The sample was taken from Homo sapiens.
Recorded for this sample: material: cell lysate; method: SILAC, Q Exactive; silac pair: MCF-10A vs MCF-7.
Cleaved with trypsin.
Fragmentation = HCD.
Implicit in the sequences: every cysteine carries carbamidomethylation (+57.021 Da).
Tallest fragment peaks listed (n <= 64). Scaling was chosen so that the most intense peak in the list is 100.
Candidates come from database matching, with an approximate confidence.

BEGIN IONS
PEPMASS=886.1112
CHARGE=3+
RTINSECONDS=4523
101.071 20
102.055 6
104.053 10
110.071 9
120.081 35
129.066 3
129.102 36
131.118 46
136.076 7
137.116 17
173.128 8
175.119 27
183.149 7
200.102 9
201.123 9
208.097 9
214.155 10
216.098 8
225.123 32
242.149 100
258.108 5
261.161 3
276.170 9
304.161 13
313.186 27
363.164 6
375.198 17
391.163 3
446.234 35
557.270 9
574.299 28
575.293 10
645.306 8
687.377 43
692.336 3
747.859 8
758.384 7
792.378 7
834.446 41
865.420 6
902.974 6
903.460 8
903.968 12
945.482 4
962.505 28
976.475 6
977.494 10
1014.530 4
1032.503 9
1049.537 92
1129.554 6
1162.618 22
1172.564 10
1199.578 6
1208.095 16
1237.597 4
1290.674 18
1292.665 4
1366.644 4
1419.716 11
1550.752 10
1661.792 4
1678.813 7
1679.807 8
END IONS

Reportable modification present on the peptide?
No, none.

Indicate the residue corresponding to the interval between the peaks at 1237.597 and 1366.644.
The residue mass of glutamate (E) is 129.043, which matches the gap of 129.047.

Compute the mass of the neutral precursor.
2655.312 Da [(m/z − 1.00728) × 3].

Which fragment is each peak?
{"175.119": "y1 +R", "304.161": "y2 +E", "375.198": "y3 +A", "446.234": "y4 +A", "574.299": "y5 +Q", "687.377": "y6 +L", "834.446": "y7 +F", "962.505": "y8 +Q", "1049.537": "y9 +S", "1162.618": "y10 +I", "1290.674": "y11 +Q", "1419.716": "y12 +E", "1550.752": "y13 +M", "1678.813": "y14 +Q", "903.968": "y15^2 +K", "977.494": "y16^2 +F", "1172.564": "y20^2", "1208.095": "y21^2 +A", "242.149": "b2 +IQ", "313.186": "b3 +A", "1237.597": "b11", "1366.644": "b12 +E", "747.859": "b13^2 +Q", "557.270": "y5-NH3", "945.482": "y8-NH3", "1032.503": "y9-NH3", "1661.792": "y14-NH3", "1199.578": "y21-NH3^2", "225.123": "b2-NH3", "976.475": "b17-H2O^2", "214.155": "a2", "173.128": "internal-IS-CO", "200.102": "internal-QA", "201.123": "internal-IS", "216.098": "internal-SQ", "258.108": "internal-EQ", "261.161": "internal-FL", "276.170": "internal-FK", "363.164": "internal-SQF", "391.163": "internal-ASTM", "101.071": "imm(Q)", "102.055": "imm(E)", "104.053": "imm(M)", "120.081": "imm(F)", "1679.807": "y14 M+1"}

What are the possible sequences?
* IQASTMAFKQMEQISQFLQAAER 99%